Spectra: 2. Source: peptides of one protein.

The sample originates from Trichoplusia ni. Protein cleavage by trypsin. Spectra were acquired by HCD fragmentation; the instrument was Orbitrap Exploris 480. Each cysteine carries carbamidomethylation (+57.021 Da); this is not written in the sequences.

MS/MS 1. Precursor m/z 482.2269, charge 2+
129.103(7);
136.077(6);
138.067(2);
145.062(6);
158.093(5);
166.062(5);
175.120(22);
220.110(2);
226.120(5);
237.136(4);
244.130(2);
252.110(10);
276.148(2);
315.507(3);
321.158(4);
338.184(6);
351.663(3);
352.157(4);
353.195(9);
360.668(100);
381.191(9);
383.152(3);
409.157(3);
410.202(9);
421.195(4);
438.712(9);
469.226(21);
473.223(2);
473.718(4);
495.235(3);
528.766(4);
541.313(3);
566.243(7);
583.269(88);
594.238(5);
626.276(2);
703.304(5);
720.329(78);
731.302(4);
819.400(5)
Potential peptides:
#1 SGVHNMYR [99%]
What each peak is:
- Imm-Y, 136.077
- b2, 145.062
- y1-17, 158.093
- y1, 175.120
- b3-18, 226.120
- internal VH, 237.136
- b3, 244.130
- internal HN, 252.110
- y2-17, 321.158
- y2, 338.184
- y5-17^2, 352.157
- a4, 353.195
- y5^2, 360.668
- b4, 381.191
- internal HNM, 383.152
- internal NMY, 409.157
- y6^2, 410.202
- y7^2, 438.712
- y3, 469.226
- precursor-18^2, 473.223
- precursor-17^2, 473.718
- b5, 495.235
- y4-17, 566.243
- y4, 583.269
- b6, 626.276
- y5-17, 703.304
- y5, 720.329
- y6, 819.400

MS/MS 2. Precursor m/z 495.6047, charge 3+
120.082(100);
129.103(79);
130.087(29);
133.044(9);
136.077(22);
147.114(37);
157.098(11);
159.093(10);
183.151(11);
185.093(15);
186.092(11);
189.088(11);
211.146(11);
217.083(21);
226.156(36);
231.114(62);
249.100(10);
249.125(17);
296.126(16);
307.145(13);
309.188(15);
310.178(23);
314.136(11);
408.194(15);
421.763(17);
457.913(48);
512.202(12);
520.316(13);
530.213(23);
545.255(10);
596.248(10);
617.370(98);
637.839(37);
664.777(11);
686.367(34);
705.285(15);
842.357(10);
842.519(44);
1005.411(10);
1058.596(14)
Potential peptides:
#1 LPSESEPKPPLYK [99%]
What each peak is:
- y1-18, 129.103
- y1-17, 130.087
- Imm-Y, 136.077
- y1, 147.114
- internal PS-28, 157.098
- a2, 183.151
- internal PS, 185.093
- internal SE-28, 189.088
- b2, 211.146
- internal SE, 217.083
- internal PK, 226.156
- internal PSE-18, 296.126
- y5^2, 309.188
- y2, 310.178
- internal PSE, 314.136
- y7^2, 421.763
- y12^3, 457.913
- y4, 520.316
- internal PSESE, 530.213
- y5, 617.370
- y11^2, 637.839
- y12^2, 686.367
- y7, 842.519
- y9, 1058.596

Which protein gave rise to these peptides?
60S ribosomal protein L18a (LOC113498267, A0A7E5W0B5).

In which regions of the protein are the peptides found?
LPSESEPKPPLYK (17-29), SGVHNMYR (88-95).

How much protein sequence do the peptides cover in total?
The covered part amounts to 21 of 177 residues (12%).